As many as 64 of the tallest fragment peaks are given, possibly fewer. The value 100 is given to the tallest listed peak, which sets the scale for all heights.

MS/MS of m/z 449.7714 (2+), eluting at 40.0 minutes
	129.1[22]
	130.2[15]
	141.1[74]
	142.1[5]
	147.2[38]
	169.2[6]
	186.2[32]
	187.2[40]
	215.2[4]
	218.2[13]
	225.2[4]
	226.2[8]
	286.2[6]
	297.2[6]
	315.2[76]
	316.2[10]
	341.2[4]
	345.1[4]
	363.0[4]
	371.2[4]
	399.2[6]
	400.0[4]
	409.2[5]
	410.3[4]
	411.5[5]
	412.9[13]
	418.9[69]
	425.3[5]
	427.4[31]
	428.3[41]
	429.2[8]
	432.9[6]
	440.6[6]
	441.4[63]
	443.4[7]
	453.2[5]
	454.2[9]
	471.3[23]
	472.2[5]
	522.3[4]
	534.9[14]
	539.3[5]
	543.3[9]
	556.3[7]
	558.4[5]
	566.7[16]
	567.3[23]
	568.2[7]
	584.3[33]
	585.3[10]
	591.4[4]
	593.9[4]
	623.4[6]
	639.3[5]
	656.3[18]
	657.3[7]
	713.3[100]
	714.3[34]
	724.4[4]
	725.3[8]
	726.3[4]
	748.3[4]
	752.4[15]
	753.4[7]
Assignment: [Carbamidomethyl]-KGLDIPAK - uncertain, 60% / K[Carbamidomethyl]GLDIPAK - outside chance, 25%
Observed mass: 897.528 Da
Ion assignments under the best match: y1 at 147.2; y2 at 218.2; y3 at 315.2; y4 at 428.3; y5 at 543.3; y6 at 656.3; y7 at 713.3; b1 at 186.2; b4 at 471.3; b5 at 584.3; b7 at 752.4; y1-H2O at 129.1; y3-H2O at 297.2; b2-H2O at 225.2; b2-NH3 at 226.2; b4-H2O at 453.2; b4-NH3 at 454.2; b5-NH3 at 567.3; a2 at 215.2; y4 iso1 at 429.2; b4 iso1 at 472.2; b5-NH3 iso1 at 568.2; b5 iso1 at 585.3; y6 iso1 at 657.3; y7 iso1 at 714.3; b7 iso1 at 753.4

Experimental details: Protease for the digest: trypsin. Which fragmentation method? HCD. The fragment scans are low resolution (about ±0.5 m/z).